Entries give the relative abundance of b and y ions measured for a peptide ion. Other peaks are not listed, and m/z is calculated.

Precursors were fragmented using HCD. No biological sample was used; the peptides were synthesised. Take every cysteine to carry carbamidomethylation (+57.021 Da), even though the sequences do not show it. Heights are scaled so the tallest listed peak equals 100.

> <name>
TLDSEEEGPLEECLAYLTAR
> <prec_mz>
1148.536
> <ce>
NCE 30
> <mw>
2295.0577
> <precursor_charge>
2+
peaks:
[175.119,17] [y_1]; [215.139,20] [b_2]; [246.156,15] [y_2]; [330.166,17] [b_3]; [347.204,44] [y_3];
[460.288,30] [y_4]; [546.241,10] [b_5]; [623.351,37] [y_5]; [675.283,16] [b_6]; [694.388,24] [y_6];
[807.472,24] [y_7]; [967.503,28] [y_8]; [1096.546,41] [y_9]; [1225.588,41] [y_10]; [1435.725,65] [y_12];
[1492.746,100] [y_13]; [1621.789,37] [y_14]; [1750.832,14] [y_15]

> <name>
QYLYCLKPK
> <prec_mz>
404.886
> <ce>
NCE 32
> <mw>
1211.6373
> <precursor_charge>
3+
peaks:
[147.113,16] [y_1]; [186.634,1] [y_3^2+]; [243.176,1] [y_4^2+]; [244.166,100] [y_2]; [292.129,4] [b_2];
[323.191,15] [y_5^2+]; [372.261,28] [y_3]; [404.723,29] [y_6^2+]; [461.265,6] [y_7^2+]; [485.345,32] [y_4];
[533.773,2] [b_8^2+]; [542.797,1] [y_8^2+]; [645.375,58] [y_5]; [808.439,18] [y_6]; [921.523,1] [y_7]

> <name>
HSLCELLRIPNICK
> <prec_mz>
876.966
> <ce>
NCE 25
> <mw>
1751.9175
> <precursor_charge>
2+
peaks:
[147.113,31] [y_1]; [225.098,43] [b_2]; [307.143,41] [y_2]; [338.182,24] [b_3]; [631.323,100] [y_5];
[723.898,46] [b_12^2+]; [740.340,20] [b_6]; [803.913,59] [b_13^2+]; [808.437,51] [y_13^2+]; [853.424,20] [b_7];
[1009.525,33] [b_8]; [1122.609,88] [b_9]; [1415.750,24] [y_11]; [1446.789,19] [b_12]

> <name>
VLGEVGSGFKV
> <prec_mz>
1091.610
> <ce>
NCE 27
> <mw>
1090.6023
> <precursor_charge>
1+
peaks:
[537.303,28] [y_5]; [594.325,100] [y_6]; [693.393,45] [y_7]; [699.367,32] [b_8]; [846.436,44] [b_9];
[879.457,70] [y_9]; [974.531,32] [b_10]; [992.541,48] [y_10]

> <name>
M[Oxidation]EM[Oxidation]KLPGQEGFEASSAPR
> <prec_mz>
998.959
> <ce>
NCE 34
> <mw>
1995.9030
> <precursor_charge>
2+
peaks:
[175.119,1] [y_1]; [272.172,3] [y_2]; [277.085,6] [b_2]; [343.209,1] [y_3]; [424.121,7] [b_3];
[517.273,1] [y_5]; [552.216,4] [b_4]; [588.310,5] [y_6]; [665.300,7] [b_5]; [666.813,4] [y_13^2+];
[717.353,2] [y_7]; [723.355,1] [y_14^2+]; [787.402,1] [y_15^2+]; [860.920,1] [y_16^2+]; [864.421,1] [y_8];
[921.442,10] [y_9]; [1050.485,4] [y_10]; [1178.544,2] [y_11]; [1235.565,7] [y_12]; [1332.618,100] [y_13];
[1445.702,13] [y_14]; [1573.797,2] [y_15]

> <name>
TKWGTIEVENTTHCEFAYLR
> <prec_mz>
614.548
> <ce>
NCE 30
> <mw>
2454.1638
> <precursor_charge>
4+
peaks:
[175.119,41] [y_1]; [230.150,54] [b_2]; [288.203,25] [y_2]; [335.190,12] [y_5^2+]; [344.195,10] [b_6^2+];
[399.711,9] [y_6^2+]; [408.716,8] [b_7^2+]; [416.229,15] [b_3]; [451.266,50] [y_3]; [473.251,12] [b_4];
[522.303,53] [y_4]; [548.256,88] [y_8^2+]; [574.298,45] [b_5]; [598.779,37] [y_9^2+]; [649.303,35] [y_10^2+];
[669.372,63] [y_5]; [687.382,35] [b_6]; [706.325,87] [y_11^2+]; [798.414,49] [y_6]; [816.425,59] [b_7];
[820.380,66] [y_13^2+]; [884.902,31] [y_14^2+]; [958.445,100] [y_7]; [1020.478,13] [y_17^2+]; [1095.504,49] [y_8];
[1196.552,23] [y_9]

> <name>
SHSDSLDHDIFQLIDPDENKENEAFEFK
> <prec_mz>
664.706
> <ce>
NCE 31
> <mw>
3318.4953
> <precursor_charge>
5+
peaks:
[147.113,7] [y_1]; [225.098,16] [b_2]; [294.181,21] [y_2]; [312.130,2] [b_3]; [418.851,1] [b_11^3+];
[423.224,5] [y_3]; [427.157,1] [b_4]; [440.183,1] [b_8^2+]; [461.537,3] [b_12^3+]; [497.697,30] [b_9^2+];
[514.189,1] [b_5]; [532.911,30] [y_13^3+]; [554.239,46] [b_10^2+]; [570.292,7] [y_4]; [571.253,4] [y_14^3+];
[627.273,2] [b_6]; [627.773,40] [b_11^2+]; [641.329,8] [y_5]; [691.802,100] [b_12^2+]; [742.300,3] [b_7];
[748.344,33] [b_13^2+]; [750.336,12] [y_12^2+]; [770.372,3] [y_6]; [798.862,77] [y_13^2+]; [856.376,35] [y_14^2+];
[862.400,2] [b_15^2+]; [879.359,1] [b_8]; [884.415,7] [y_7]; [912.918,4] [y_15^2+]; [969.460,2] [y_16^2+];
[994.386,3] [b_9]; [1013.457,6] [y_8]; [1107.470,5] [b_10]; [1141.552,2] [y_9]; [1254.539,6] [b_11];
[1382.597,2] [b_12]; [1384.638,1] [y_11]; [1499.665,1] [y_12]

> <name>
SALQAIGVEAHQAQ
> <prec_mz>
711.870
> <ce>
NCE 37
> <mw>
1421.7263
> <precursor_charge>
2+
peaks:
[147.076,35] [y_1]; [159.076,59] [b_2]; [218.114,12] [y_2]; [272.160,68] [b_3]; [346.172,18] [y_3];
[400.219,36] [b_4]; [471.256,57] [b_5]; [483.231,100] [y_4]; [512.265,7] [y_10^2+]; [554.268,37] [y_5];
[683.311,31] [y_6]; [782.379,13] [y_7]; [839.401,83] [y_8]; [952.485,32] [y_9]; [1023.522,29] [y_10]

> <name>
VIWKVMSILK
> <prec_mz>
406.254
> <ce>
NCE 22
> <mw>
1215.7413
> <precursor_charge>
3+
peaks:
[147.113,3] [y_1]; [213.160,12] [b_2]; [260.197,2] [y_2]; [296.180,1] [y_5^2+]; [313.705,1] [b_5^2+];
[345.715,1] [y_6^2+]; [373.281,1] [y_3]; [379.225,1] [b_6^2+]; [399.239,1] [b_3]; [409.762,4] [y_7^2+];
[460.313,5] [y_4]; [502.802,100] [y_8^2+]; [527.334,1] [b_4]; [559.344,33] [y_9^2+]; [591.353,6] [y_5];
[626.402,1] [b_5]; [690.422,21] [y_6]; [757.443,1] [b_6]; [818.517,8] [y_7]; [844.475,1] [b_7];
[957.559,1] [b_8]; [1004.596,1] [y_8]